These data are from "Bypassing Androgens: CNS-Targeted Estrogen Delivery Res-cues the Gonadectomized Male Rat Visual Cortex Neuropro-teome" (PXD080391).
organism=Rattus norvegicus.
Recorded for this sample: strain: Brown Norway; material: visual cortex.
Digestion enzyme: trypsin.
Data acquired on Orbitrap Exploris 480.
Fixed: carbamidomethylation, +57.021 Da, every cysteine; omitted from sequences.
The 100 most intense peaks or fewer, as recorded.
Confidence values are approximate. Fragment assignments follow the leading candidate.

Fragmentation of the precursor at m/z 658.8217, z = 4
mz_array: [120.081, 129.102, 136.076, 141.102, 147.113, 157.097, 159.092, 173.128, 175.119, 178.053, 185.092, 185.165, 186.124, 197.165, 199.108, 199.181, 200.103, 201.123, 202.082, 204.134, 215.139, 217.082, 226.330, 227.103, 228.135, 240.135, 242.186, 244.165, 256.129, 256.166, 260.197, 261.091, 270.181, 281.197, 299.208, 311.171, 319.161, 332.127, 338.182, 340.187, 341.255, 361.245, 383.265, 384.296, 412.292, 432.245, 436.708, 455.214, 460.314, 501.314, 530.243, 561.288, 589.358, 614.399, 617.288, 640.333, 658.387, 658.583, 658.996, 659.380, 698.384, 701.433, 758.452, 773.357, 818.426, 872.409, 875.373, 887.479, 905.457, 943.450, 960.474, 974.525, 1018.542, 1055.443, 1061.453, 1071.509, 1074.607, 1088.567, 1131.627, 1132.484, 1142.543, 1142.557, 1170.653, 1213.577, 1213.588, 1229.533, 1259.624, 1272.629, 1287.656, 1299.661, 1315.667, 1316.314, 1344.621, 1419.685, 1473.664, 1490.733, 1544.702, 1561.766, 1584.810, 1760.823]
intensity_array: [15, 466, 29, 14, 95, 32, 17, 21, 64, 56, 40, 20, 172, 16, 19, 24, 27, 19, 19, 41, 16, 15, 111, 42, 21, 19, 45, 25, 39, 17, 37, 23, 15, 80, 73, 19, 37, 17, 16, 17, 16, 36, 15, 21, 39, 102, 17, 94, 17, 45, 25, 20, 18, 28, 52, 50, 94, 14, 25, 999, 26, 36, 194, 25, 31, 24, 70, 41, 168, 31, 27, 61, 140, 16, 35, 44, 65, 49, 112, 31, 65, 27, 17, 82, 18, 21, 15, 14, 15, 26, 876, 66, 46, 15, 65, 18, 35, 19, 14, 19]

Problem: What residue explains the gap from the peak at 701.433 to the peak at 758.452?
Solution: They sit 57.019 apart, and that matches glycine (G) (residue mass 57.021).

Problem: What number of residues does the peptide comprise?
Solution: The peptide has 24 residues.

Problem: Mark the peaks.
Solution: y1 147.11 | y2 244.17 | y4 501.31 | y5 614.40 | y6 701.43 | y7 758.45 | y9 974.53 | y10 1088.57 | y13 1419.69 | y14 1490.73 | y15 1561.77 | b7 872.41 | b7^2 436.71 | b8 943.45 | b9 1071.51 | b10 1142.54 | b11 1213.58 | b12 1344.62 | b13 1473.66 | b14 1544.70 | y1-H2O 129.10 | b2-H2O 240.14 | b3-H2O^2 185.09 | int(AME) 332.13

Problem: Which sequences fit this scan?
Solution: KEEREAEAQAAMEANSEGSLTRPK (almost certain, 99%)
Probably co-isolated: GKLLSNDEVTIK, charge 2, m/z 658.88; its peaks: b2 186.12 | y2 260.20 | b3 299.21 | y3 361.25 | b4 412.29 | y4 460.31 | y5 589.36 | y7 818.43 | y8 905.46 | y9 1018.54 | y10 1131.63